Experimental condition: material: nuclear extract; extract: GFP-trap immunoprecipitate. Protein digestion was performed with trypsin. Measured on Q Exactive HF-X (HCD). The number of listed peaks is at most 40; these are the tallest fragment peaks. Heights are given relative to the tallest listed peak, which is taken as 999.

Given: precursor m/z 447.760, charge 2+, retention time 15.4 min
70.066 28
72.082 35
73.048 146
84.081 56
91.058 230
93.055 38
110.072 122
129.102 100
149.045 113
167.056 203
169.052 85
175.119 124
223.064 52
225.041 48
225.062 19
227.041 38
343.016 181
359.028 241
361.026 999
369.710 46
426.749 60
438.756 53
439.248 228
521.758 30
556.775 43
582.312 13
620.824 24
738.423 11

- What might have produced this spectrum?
  RRHVGNR - 0.95

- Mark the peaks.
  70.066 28 ?
72.082 35 imm. V
73.048 146 ?
84.081 56 ?
91.058 230 ?
93.055 38 ?
110.072 122 imm. H
129.102 100 ?
149.045 113 ?
167.056 203 ?
169.052 85 ?
175.119 124 y1
223.064 52 ?
225.041 48 ?
225.062 19 ?
227.041 38 ?
343.016 181 ?
359.028 241 ?
361.026 999 ?
369.710 46 y6 2+
426.749 60 ?
438.756 53 prec-H2O 2+
439.248 228 prec-NH3 2+
521.758 30 ?
556.775 43 ?
582.312 13 y5
620.824 24 ?
738.423 11 y6

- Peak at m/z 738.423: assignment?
  m/z 738.423 is due to y6, that is, the last 6 residues (RHVGNR), charge 1+.